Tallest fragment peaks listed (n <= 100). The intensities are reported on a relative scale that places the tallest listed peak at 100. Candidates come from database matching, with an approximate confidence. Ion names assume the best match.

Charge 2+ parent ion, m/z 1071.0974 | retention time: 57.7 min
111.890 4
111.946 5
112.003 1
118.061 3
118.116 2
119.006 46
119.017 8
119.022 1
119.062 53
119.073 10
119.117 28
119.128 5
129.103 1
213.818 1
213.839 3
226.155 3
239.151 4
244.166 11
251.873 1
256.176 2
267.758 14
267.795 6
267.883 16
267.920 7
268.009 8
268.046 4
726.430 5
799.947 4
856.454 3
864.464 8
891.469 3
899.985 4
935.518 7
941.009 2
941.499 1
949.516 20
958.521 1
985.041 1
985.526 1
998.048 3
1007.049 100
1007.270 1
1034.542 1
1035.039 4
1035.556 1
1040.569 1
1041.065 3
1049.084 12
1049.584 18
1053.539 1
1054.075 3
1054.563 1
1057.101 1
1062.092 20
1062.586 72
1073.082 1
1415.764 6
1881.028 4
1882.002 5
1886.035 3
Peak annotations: 244.166 is y2 +PK | 1415.764 is y13 | 1886.035 is y17 | 256.176 is b2 +VR | 726.430 is b6 | 799.947 is b14++ | 864.464 is b15++ +E | 899.985 is b16++ +A | 949.516 is b17++ +V | 998.048 is b18++ +P | 129.103 is y1-H2O | 226.155 is y2-H2O | 239.151 is b2-NH3 | 891.469 is b16-NH3++ | 1881.028 is b17-NH3 | 941.009 is b17-NH3++ | 1062.092 is precursor-H2O++ | 1062.586 is precursor-NH3++
Top hit: VRIQTQPGYANTLREAVPK (strong)
Error: +2.3 ppm | Backbone bonds with an ion: 7 of 18 | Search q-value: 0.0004 | Protein match: Solute carrier family 25 member 3 (Slc25a3, Q8VEM8) | Taxon: Mus musculus | Precursor neutral mass: 2140.180 Da | Stretches of unproven order: V1-R2, I3-Q6, P7-R14

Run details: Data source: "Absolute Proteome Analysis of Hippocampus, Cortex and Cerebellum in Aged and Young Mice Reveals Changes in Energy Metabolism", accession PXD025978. The sample was obtained from Mus musculus. Sample details: strain: C57BL/10J; extract: SDS lysate, MED FASP LysC and trypsin digest. The sample was digested using trypsin. Tandem mass spectra were obtained on Q Exactive HF by means of HCD fragmentation.